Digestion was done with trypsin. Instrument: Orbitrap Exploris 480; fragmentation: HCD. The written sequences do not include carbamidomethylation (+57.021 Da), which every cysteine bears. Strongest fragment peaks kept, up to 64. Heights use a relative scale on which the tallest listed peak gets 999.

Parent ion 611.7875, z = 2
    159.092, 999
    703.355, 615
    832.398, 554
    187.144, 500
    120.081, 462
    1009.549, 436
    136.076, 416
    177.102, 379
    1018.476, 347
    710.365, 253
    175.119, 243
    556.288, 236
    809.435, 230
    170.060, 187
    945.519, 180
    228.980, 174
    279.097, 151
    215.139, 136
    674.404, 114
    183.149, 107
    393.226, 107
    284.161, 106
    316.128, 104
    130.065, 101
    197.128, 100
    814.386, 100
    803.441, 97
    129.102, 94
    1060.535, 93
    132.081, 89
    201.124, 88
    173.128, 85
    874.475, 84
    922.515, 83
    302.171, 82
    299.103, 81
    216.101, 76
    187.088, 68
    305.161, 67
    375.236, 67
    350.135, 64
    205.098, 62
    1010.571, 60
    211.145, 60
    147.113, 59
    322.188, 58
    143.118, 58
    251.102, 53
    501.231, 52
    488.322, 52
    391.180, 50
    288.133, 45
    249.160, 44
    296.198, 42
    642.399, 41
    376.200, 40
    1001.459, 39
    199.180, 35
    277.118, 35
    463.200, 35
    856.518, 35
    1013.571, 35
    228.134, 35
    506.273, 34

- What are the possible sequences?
  GFWEFYAFR
Assignment confidence: high

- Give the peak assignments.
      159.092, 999 [W immonium]
    703.355, 615 [y(5)]
    832.398, 554 [y(6)]
    187.144, 500 [?]
    120.081, 462 [F immonium]
    1009.549, 436 [?]
    136.076, 416 [Y immonium]
    177.102, 379 [a(2)]
    1018.476, 347 [y(7)]
    710.365, 253 [?]
    175.119, 243 [y(1)]
    556.288, 236 [y(4)]
    809.435, 230 [?]
    170.060, 187 [?]
    945.519, 180 [?]
    228.980, 174 [?]
    279.097, 151 [?]
    215.139, 136 [?]
    674.404, 114 [?]
    183.149, 107 [?]
    393.226, 107 [y(3)]
    284.161, 106 [?]
    316.128, 104 [internal WE]
    130.065, 101 [?]
    197.128, 100 [?]
    814.386, 100 [y(6)-H2O]
    803.441, 97 [?]
    129.102, 94 [?]
    1060.535, 93 [?]
    132.081, 89 [?]
    201.124, 88 [?]
    173.128, 85 [?]
    874.475, 84 [?]
    922.515, 83 [?]
    302.171, 82 [?]
    299.103, 81 [?]
    216.101, 76 [?]
    187.088, 68 [b(2)-H2O]
    305.161, 67 [y(2)-NH3]
    375.236, 67 [?]
    350.135, 64 [?]
    205.098, 62 [b(2)]
    1010.571, 60 [?]
    211.145, 60 [?]
    147.113, 59 [?]
    322.188, 58 [y(2)]
    143.118, 58 [?]
    251.102, 53 [?]
    501.231, 52 [y(7)-NH3 2+]
    488.322, 52 [?]
    391.180, 50 [b(3)]
    288.133, 45 [internal WE-CO]
    249.160, 44 [?]
    296.198, 42 [?]
    642.399, 41 [?]
    376.200, 40 [y(3)-NH3]
    1001.459, 39 [y(7)-NH3]
    199.180, 35 [?]
    277.118, 35 [internal EF]
    463.200, 35 [internal FWE]
    856.518, 35 [?]
    1013.571, 35 [?]
    228.134, 35 [?]
    506.273, 34 [?]

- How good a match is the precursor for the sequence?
  The calculated m/z comes out at 611.7876, for an error of -0.2 ppm.

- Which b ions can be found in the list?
  b2 and b3.

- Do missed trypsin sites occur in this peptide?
  No missed cleavages.

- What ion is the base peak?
  Peak at m/z 159.092, assigned W immonium: the immonium ion of tryptophan.